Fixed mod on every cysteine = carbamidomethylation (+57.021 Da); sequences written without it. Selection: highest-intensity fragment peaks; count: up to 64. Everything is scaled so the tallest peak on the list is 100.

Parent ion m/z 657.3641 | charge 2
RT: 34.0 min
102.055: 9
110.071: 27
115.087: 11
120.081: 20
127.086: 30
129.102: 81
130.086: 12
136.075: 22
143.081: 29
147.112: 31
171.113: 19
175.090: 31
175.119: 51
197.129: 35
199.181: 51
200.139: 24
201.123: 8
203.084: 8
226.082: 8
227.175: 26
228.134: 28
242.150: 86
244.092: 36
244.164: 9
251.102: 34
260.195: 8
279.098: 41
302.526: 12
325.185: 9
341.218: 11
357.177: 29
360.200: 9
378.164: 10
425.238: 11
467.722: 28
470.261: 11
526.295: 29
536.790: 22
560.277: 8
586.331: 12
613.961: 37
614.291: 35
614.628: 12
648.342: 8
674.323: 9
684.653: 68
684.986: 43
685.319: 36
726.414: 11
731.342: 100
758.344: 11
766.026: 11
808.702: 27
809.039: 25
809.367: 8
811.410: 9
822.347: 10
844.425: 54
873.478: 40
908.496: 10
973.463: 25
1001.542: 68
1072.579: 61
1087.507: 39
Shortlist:
1. AAVAGAFTVHELK (confidence 0.99)
Elemental formula: C60H96N16O17; Mass error: -0.2 ppm; Backbone bonds with an ion: 8 of 12; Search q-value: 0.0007; Species: Frankia alni; Neutral mass: 1312.714 Da
Peak identities:
242.15	b3
129.10	y1-H2O
1001.54	y9
1072.58	y10
873.48	y7
147.11	y1
143.08	b2
526.30	y4
228.13	internal VAG
110.07	immonium H
536.79	y10 2+
120.08	immonium F
130.09	y1-NH3
586.33	y11 2+
115.09	a2
726.41	y6
102.06	immonium E
260.20	y2

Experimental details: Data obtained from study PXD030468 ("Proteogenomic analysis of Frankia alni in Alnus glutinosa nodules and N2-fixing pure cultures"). The sample was obtained from Frankia alni. Recorded for this sample: strain: ACN14a. Proteins were cut into peptides with trypsin. Spectrometer: Q Exactive HF.